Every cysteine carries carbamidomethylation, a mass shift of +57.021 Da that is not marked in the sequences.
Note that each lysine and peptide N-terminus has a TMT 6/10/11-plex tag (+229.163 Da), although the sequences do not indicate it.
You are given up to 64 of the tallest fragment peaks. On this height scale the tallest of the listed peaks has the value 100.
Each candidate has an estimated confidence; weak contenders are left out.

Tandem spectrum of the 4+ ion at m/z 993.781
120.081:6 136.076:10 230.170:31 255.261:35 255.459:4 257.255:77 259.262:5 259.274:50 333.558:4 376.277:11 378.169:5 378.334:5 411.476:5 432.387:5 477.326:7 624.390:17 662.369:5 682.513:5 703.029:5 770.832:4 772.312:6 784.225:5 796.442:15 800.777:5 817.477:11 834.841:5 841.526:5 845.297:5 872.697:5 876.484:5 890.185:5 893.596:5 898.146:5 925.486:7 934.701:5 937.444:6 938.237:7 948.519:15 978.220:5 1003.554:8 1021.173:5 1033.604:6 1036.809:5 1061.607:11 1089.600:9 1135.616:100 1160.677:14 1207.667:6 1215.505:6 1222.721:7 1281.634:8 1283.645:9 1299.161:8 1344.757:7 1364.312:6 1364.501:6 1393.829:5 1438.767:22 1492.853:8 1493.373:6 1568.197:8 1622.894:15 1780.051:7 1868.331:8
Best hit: DKDMIVYDYFDETVSSLKPLEGDFTK (prob. 99%)
Calculated monoisotopic mass: 3971.0937 Da
Intensity explained: 42%
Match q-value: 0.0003
Protein: Beta/gamma crystallin 'Greek key' domain-containing protein (MGAL_10B016810, A0A8B6BM26)
Species: Mytilus galloprovincialis
Measured neutral mass: 3971.095 Da
Order taken from the database: D1-D3, Y9-V14, S15-L17, P19-L20, G22-D23
Peaks accounted for: immonium F = 120.081, immonium Y = 136.076, tag ion = 230.170, y(1) = 376.277, internal-VYD = 378.169, y(2) = 477.326, y(3) = 624.390, b(7)²⁺ = 662.369, y(5) = 796.442, b(3) = 817.477, y(6) = 925.486, b(4) = 948.519, b(5) = 1061.607, y(8) = 1135.616, b(6) = 1160.677, b(8) = 1438.767, y(9) = 1492.853, y(12) = 1780.051

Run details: The sample analysed here came from Mytilus galloprovincialis. The peptides come from proteins digested with trypsin. Data were collected on LTQ Orbitrap Elite.